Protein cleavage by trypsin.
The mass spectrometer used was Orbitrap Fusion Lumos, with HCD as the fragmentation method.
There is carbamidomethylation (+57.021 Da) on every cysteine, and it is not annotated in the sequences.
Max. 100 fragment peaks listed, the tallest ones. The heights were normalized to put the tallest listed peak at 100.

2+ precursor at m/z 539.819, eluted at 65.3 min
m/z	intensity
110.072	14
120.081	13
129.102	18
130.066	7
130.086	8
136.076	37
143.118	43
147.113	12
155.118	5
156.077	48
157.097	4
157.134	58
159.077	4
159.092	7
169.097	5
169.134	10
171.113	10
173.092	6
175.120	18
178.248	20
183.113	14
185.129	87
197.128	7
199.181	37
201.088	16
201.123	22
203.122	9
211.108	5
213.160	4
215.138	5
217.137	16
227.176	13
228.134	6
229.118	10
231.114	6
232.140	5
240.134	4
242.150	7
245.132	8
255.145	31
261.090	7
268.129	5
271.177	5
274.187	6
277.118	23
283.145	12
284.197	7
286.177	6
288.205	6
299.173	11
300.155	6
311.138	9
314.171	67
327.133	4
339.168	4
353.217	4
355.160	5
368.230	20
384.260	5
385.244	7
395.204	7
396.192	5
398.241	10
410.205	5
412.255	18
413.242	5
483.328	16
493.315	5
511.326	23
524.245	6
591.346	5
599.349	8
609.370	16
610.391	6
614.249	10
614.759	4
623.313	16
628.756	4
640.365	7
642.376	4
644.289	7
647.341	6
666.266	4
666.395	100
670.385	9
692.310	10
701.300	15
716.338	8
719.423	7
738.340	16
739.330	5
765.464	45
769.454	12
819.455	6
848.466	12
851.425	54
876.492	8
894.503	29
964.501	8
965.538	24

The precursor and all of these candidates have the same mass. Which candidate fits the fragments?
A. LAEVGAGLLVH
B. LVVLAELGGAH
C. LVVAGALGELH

Result: A, LAEVGAGLLVH. A count of matched b and y ions gives 11 for A, 3 for B and 4 for C.

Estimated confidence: 99%
Marked peaks:
156.077 → y1
255.145 → y2
368.230 → y3
609.370 → y6
666.395 → y7
765.464 → y8
894.503 → y9
965.538 → y10
185.129 → b2
314.171 → b3
413.242 → b4
876.492 → y9-H2O
157.134 → a2
286.177 → a3
385.244 → a4
228.134 → VGA internal
242.150 → AGL internal
284.197 → GLL internal
299.173 → GAGL internal
300.155 → AEV internal
110.072 → imm. H